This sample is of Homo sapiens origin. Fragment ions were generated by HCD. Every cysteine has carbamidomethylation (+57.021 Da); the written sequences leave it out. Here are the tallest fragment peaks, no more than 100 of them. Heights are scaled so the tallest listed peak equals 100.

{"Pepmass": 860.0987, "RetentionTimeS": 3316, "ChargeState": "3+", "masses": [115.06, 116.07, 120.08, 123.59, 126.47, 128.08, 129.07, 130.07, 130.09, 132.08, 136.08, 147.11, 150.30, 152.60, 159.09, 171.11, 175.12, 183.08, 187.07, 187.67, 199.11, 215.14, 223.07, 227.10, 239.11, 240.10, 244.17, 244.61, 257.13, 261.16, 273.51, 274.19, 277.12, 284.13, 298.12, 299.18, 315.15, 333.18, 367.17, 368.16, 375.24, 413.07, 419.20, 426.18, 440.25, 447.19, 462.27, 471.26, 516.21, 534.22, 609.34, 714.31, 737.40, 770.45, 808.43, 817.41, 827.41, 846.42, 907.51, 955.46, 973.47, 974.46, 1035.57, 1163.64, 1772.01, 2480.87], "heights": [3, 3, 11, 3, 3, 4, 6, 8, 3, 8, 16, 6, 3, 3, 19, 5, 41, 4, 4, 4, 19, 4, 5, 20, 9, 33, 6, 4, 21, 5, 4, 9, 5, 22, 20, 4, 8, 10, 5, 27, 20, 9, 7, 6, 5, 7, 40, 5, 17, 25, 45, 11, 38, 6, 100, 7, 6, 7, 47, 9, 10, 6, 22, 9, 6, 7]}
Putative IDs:
  PEGYSPTLQWQQQQVAQFSTVR | confident
Calculated mass: 2577.2612 Da | Error: +5.1 ppm | Protein match: Gem-associated protein 2 (GEMIN2, O14893) | Observed mass: 2577.274 Da | Order taken from the database: P1-E2, P6-Q9, W10-Q12
Annotated peaks: 120.08 is imm(F) | 136.08 is imm(Y) | 159.09 is imm(W) | 171.11 is internal VA | 175.12 is y1 | 187.07 is internal EG | 199.11 is a2 | 215.14 is internal TL | 227.10 is b2 | 257.13 is internal QQ | 274.19 is y2 | 284.13 is b3 | 299.18 is internal QVA | 315.15 is internal QW | 375.24 is y3 | 419.20 is a4 | 440.25 is internal PTLQ | 447.19 is b4 | 462.27 is y4 | 516.21 is b5-18 | 534.22 is b5 | 609.34 is y5 | 714.31 is b7-18 | 737.40 is y6 | 808.43 is y7 | 827.41 is b8-18 | 907.51 is y8 | 955.46 is b9-18 | 973.47 is b9 | 1035.57 is y9 | 1163.64 is y10